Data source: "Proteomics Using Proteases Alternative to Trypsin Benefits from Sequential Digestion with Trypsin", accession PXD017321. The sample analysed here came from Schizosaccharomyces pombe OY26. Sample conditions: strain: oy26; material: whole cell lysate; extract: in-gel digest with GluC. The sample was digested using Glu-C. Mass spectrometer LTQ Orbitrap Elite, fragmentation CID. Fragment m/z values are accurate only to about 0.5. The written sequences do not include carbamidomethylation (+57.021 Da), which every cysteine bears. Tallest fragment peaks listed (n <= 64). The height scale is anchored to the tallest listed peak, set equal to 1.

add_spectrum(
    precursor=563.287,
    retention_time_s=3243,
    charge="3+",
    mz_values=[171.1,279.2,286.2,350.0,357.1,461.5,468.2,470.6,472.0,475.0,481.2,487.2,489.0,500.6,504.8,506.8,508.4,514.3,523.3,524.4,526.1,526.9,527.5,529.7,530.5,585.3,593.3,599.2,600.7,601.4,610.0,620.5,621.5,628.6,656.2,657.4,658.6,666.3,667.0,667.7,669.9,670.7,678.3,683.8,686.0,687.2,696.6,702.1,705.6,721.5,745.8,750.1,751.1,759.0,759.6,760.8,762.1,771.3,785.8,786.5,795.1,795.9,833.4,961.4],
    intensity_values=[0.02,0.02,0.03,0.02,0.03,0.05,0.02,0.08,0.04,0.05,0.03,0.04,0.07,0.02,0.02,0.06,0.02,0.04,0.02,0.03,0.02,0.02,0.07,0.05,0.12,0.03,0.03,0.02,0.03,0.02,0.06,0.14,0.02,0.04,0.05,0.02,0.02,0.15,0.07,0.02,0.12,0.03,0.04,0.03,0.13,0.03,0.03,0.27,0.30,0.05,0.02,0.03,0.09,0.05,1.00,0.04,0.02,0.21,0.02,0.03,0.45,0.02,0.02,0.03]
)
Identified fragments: y2 at 279.2 | y4 at 487.2 | y7 at 833.4 | y8 at 961.4 | y8++ at 481.2 | y10++ at 610.0 | y11++ at 666.3 | y12++ at 702.1 | y13++ at 759.6 | y14++ at 795.1 | y14+++ at 530.5 | b3 at 286.2 | b4 at 357.1 | b6 at 599.2 | b12++ at 669.9 | b13++ at 705.6 | b13+++ at 470.6 | b14++ at 771.3
Suggested sequence: VADAIEKKQFAHAME 99%
Mods: none | Chemical formula: C74H118N20O23S | Theoretical neutral mass: 1686.8399 Da | Bond coverage: 12 of 14 | Protein: ATP-dependent 6-phosphofructokinase (pfk1, O42938) | Protein positions: 538-552 | Species: Schizosaccharomyces pombe